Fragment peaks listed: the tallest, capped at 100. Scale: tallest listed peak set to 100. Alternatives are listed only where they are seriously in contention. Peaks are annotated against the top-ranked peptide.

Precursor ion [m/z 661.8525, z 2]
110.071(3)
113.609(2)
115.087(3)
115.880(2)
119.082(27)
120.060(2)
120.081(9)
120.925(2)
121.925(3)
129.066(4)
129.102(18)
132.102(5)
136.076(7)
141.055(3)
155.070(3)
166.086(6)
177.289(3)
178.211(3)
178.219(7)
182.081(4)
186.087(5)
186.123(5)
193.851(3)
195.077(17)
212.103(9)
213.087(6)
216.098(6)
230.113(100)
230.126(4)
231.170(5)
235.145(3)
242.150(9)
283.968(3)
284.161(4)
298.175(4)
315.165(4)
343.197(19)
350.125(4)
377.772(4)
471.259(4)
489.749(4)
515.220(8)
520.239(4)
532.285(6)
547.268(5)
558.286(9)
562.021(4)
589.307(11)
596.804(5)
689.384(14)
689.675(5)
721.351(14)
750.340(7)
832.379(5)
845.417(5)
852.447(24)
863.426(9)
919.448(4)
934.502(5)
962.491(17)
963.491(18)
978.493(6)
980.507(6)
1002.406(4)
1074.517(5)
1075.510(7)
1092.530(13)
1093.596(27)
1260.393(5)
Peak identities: [(132.102, "y1"), (136.076, "imm(Y)"), (212.103, "b2-18"), (213.087, "b2-17"), (216.098, "internal TN"), (230.113, "b2"), (231.170, "y2"), (242.150, "internal QI"), (315.165, "internal TNV"), (343.197, "b3"), (471.259, "b4"), (489.749, "b8^2"), (520.239, "internal IQYD"), (689.384, "y6"), (852.447, "y7"), (962.491, "y8-18"), (963.491, "y8-17"), (978.493, "b8"), (980.507, "y8"), (1074.517, "b9-18"), (1075.510, "b9-17"), (1092.530, "b9"), (1093.596, "y9")]
Best match: TQIQYDKTNVL
Confidence: confident, 99%
Also possible: none found
Mods: none; Formula: C58H95N15O20; Error: +2.0 ppm; Share of listed intensity explained: 54%; Backbone bonds with an ion: 7 of 10; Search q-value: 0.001; Organism: Homo sapiens; Order taken from the database: T1-Q2, D6-T8

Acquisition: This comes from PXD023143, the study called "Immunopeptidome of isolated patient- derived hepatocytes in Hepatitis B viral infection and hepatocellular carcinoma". In terms of species, the sample is from Homo sapiens. Sample details: extract: HLA-I bound peptides (immunoprecipitation). The peptides were not produced by a protease digestion step. The peptide ions were fragmented by HCD; the mass spectrometer was Orbitrap Fusion Lumos.